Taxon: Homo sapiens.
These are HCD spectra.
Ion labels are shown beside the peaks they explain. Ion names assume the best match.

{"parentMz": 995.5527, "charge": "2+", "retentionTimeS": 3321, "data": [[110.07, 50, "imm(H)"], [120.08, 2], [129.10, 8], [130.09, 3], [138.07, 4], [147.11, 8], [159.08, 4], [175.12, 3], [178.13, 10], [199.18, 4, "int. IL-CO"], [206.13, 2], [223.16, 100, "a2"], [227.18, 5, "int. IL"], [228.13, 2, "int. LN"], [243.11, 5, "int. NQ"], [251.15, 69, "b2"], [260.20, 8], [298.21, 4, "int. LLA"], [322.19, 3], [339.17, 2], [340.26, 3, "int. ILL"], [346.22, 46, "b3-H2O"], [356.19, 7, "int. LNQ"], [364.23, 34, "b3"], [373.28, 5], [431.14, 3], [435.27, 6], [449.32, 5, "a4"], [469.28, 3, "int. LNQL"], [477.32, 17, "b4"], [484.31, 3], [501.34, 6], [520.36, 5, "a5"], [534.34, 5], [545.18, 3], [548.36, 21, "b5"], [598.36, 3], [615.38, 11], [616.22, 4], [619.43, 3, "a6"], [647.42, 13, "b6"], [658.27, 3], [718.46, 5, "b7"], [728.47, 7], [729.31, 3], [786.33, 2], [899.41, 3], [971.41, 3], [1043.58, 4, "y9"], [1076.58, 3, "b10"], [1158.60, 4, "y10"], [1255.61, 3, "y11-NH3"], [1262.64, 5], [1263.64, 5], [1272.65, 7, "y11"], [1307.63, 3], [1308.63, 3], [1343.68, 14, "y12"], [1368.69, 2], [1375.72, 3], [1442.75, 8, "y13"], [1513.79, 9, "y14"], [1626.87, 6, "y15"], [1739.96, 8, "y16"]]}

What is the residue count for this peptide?
Its length is 18 residues.

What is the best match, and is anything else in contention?
HILLAVANDEELNQLLKG
Chance of being right: 99%

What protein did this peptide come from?
Core histone macro-H2A.2 (MACROH2A2, Q9P0M6), residues 80 to 97; number of other genes with the same peptide: 1.

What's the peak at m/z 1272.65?
The signal at m/z 1272.65 corresponds to y11, namely the last 11 residues (NDEELNQLLKG), charge 1+.